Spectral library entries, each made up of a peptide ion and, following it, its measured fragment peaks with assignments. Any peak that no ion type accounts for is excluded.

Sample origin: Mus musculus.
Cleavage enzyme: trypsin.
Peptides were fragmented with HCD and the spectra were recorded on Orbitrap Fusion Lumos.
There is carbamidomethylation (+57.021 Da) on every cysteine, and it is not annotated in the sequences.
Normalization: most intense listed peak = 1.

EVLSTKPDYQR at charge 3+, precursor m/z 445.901
(136.076, 0.10) imm(Y),(175.119, 0.27) y1,(201.123, 0.39) a2,(229.118, 0.10) b2,(286.152, 0.06) y2-NH3,
(303.178, 0.10) y2,(339.664, 0.05) y5^2+,(403.712, 0.13) y6^2+,(454.235, 0.04) y7^2+,(466.241, 0.15) y3,
(497.751, 0.27) y8^2+,(554.294, 0.10) y9^2+,(581.263, 0.05) y4,(678.320, 1.00) y5,(806.416, 0.07) y6
ID confidence: secure, 99%